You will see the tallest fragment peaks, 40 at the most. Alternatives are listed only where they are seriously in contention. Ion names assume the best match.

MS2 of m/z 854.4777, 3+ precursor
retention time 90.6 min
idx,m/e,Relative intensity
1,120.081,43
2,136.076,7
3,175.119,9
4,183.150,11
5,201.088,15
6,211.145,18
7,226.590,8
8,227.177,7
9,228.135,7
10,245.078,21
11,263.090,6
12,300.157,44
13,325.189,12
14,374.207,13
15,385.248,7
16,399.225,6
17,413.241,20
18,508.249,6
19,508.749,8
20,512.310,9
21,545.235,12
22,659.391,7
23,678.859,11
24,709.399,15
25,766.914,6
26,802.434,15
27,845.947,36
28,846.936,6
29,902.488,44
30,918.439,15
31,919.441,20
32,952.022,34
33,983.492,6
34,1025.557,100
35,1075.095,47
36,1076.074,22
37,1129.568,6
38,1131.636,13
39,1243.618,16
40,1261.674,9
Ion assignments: 1025.557 y(18)^2, 1075.095 y(19)^2, 300.157 b(3), 902.488 y(16)^2, 120.081 imm. F, 845.947 y(15)^2, 952.022 y(17)^2, 413.241 b(4), 211.145 PL internal, 709.399 y(12)^2, 802.434 y(14)^2, 1131.636 y(20)^2, 183.150 PL-CO internal, 512.310 b(5), 175.119 y(1), 1261.674 y(11), 385.248 a(4), 227.177 LL internal, 766.914 y(13)^2
Call: ADLLVFVLSADRPLTESEVAFLR
Assignment confidence: 99%
Alternative assignments: -
PTMs: none; Chemical formula: C117H189N29O35; Mass error: +8.3 ppm; Matched intensity: 68%; Bonds covered: 11 of 22; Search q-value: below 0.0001; Neutral mass: 2560.411 Da

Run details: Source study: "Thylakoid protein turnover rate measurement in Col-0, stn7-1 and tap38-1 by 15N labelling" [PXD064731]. Origin (species): Arabidopsis thaliana. The sample: strain: Col-0; genotype: wild type; treatment: 15N metabolic labelling. The peptides come from proteins digested with trypsin. The spectra come from Orbitrap Exploris 240, and fragmentation was by HCD.